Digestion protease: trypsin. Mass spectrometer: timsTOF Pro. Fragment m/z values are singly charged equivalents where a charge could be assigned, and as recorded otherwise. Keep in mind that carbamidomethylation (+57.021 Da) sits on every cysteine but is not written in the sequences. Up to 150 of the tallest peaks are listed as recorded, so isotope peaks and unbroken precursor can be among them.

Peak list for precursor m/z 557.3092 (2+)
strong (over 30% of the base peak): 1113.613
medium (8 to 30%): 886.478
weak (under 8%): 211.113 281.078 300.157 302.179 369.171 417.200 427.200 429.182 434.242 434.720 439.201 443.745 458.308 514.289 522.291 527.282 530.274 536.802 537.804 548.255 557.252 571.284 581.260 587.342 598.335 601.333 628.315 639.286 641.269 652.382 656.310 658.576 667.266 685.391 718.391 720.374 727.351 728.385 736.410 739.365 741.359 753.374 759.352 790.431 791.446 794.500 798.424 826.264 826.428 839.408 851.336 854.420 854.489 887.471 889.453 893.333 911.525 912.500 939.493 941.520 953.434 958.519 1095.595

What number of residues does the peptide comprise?
It contains 10 residues.

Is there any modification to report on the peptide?
No.

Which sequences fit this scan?
  ARPAMEAVIR 99%

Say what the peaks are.
458.31 is y4; 587.34 is y5; 718.39 is y6; 886.48 is y8; 443.75 is y8²⁺; 527.28 is b5; 656.31 is b6; 727.35 is b7; 826.43 is b8; 939.49 is b9; 639.29 is b6-NH3; 798.42 is a8; 1113.61 is precursor

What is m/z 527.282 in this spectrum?
mz=527.282; ion=b5; description=the first 5 residues (ARPAM), charge 1+